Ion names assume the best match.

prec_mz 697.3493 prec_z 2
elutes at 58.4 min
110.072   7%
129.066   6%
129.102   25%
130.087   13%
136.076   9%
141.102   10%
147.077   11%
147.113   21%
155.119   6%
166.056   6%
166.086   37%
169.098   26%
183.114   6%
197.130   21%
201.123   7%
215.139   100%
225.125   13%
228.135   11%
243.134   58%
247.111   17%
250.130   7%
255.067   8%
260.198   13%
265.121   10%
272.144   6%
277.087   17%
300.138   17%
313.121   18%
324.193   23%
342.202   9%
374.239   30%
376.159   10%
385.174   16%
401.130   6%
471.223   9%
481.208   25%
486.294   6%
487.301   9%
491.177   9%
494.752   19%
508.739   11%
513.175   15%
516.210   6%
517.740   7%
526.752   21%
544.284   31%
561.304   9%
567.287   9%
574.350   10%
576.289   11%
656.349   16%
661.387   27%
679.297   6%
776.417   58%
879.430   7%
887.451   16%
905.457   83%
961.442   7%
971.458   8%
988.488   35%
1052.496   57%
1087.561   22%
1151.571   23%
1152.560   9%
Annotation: 129.102 -> y(1)-18 | 130.087 -> y(1)-17 | 147.113 -> y(1) | 183.114 -> int(SI-18) | 201.123 -> int(SI) | 215.139 -> a(2) | 225.125 -> b(2)-18 | 228.135 -> int(IN) | 243.134 -> b(2) | 247.111 -> int(VM[+15.9949]) | 260.198 -> y(2) | 277.087 -> int(M[+15.9949]E) | 324.193 -> b(3)-18 | 342.202 -> b(3) | 374.239 -> y(3) | 471.223 -> b(4)-18 | 494.752 -> y(9)-64(2+) | 517.740 -> y(9)-18(2+) | 526.752 -> y(9)(2+) | 544.284 -> y(10)-64(2+) | 567.287 -> y(10)-18(2+) | 574.350 -> y(5) | 576.289 -> y(10)(2+) | 661.387 -> y(6) | 776.417 -> y(7) | 887.451 -> y(8)-18 | 905.457 -> y(8) | 1052.496 -> y(9) | 1087.561 -> y(10)-64 | 1151.571 -> y(10)
Sequence: EIVM[+15.9949]EDSSINLK (99%)
Mods: oxidation on M4
Elemental formula: C58H100N14O23S
Theoretical neutral mass: 1392.6806 Da
Cleavages seen: 9 of 11
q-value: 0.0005
Protein match: Carboxypeptidase (ctsa, Q6PHJ3)
Position in protein: 178-189
Taxon: Danio rerio
Observed mass: 1392.684 Da

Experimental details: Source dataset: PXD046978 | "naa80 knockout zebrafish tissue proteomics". The sample was taken from Danio rerio. Zebrafish carrying CRISPR knockout alleles of naa80, the actin N-terminal acetyltransferase, were used to test whether Naa80 acetylates actins in vivo. Skeletal muscle, heart and gut from wild-type, heterozygous and homozygous (two allele) adult fish were analysed by shotgun proteomics to read actin N-terminal acetylation status. Tissue lysis in NP-40 buffer, reduction/alkylation, protein aggregation capture on magnetic beads, trypsin/LysC digestion, C18 desalting; nanoLC 50 cm C18, 195 min gradient, Orbitrap Exploris 480 DDA Top15 HCD. Sample details: material: gut; genotype: wild type. Digestion: trypsin. Acquisition: HCD on Orbitrap Exploris 480.